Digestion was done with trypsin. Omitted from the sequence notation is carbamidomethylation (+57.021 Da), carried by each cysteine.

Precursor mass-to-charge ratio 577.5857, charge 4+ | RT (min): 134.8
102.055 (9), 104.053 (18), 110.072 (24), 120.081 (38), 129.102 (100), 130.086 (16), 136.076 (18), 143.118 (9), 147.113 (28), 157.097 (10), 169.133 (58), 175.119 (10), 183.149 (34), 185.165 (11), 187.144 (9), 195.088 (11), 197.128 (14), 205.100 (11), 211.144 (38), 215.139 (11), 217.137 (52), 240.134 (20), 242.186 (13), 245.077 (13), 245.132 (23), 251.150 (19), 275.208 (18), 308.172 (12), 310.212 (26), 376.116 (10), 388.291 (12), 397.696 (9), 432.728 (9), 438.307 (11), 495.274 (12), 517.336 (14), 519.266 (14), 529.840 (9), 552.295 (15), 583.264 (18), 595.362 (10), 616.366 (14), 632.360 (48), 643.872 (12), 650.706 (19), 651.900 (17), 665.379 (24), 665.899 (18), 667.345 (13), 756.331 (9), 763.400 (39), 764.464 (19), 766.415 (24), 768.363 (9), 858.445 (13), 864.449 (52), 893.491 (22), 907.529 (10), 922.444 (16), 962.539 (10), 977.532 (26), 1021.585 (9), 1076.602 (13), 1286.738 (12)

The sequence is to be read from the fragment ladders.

The neutral mass calculated from the precursor m/z 577.5857 and charge 4+ is 2306.314 Da.

y ions, from the C-terminus, starting at water plus a proton (19.018):
y1 147.113: +128.095 = K
y2 275.208: +128.095 = K
y3 388.291: +113.083 = L/I
y4 517.336: +129.045 = E
y5 632.360: +115.024 = D
y6 763.400: +131.040 = M
y7 864.449: +101.049 = T
y8 977.532: +113.083 = L/I
y9 1076.602: +99.070 = V
y11 1286.738: +210.136 = maybe L/I + P; order not shown
From the final y ion to the full peptide (MH+): 1020.58 = an unresolved gap

b ladder, starting at 1.007 for a proton, read from the N-terminus:
b2 245.132: +244.125 = maybe F + P, or L/I + M; order not shown
b4 495.274: +250.142 = maybe H + L/I; order not shown
b5 552.295: +57.021 = G
b6 665.379: +113.084 = L/I
b8 893.491: +228.112 = maybe D + L/I, or E + V, or M + P; order not shown
b9 1021.585: +128.094 = K

Result: [244.125 Da][250.142 Da]GL[228.112 Da]K[210.136 Da]VLTMDELKK, incomplete where a mass is shown. I and L are not distinguished.

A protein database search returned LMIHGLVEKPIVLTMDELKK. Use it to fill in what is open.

LM weighs 244.125, for the gap of 244.125.
IH weighs 250.143, for the gap of 250.142.
VE weighs 228.111, for the gap of 228.112.
PI weighs 210.137, for the gap of 210.136.
Calculated mass 2306.311 Da; observed 2306.314 Da.

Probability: 0.99
Identified fragments:
| m/z | ion |
|---|---|
| 102.06 | imm(E) |
| 104.05 | imm(M) |
| 110.07 | imm(H) |
| 129.10 | y1-H2O |
| 130.09 | y1-NH3 |
| 147.11 | y1 |
| 183.15 | PI-CO internal |
| 187.14 | LT-CO internal |
| 195.09 | HG internal |
| 197.13 | LT-H2O internal |
| 211.14 | PI internal |
| 215.14 | LT internal |
| 217.14 | a2 |
| 242.19 | LK internal |
| 245.08 | DE internal |
| 245.13 | b2 |
| 251.15 | IH internal |
| 275.21 | y2 |
| 308.17 | y5-NH3²⁺ |
| 310.21 | PIV internal |
| 376.12 | MDE internal |
| 388.29 | y3 |
| 432.73 | y7²⁺ |
| 438.31 | KPIV internal |
| 495.27 | b4 |
| 517.34 | y4 |
| 552.30 | b5 |
| 616.37 | b11²⁺ |
| 632.36 | y5 |
| 643.87 | y11²⁺ |
| 650.71 | y17³⁺ |
| 665.38 | b6 |
| 665.90 | b12²⁺ |
| 763.40 | y6 |
| 864.45 | y7 |
| 893.49 | b8 |
| 977.53 | y8 |
| 1021.59 | b9 |
| 1076.60 | y9 |
| 1286.74 | y11 |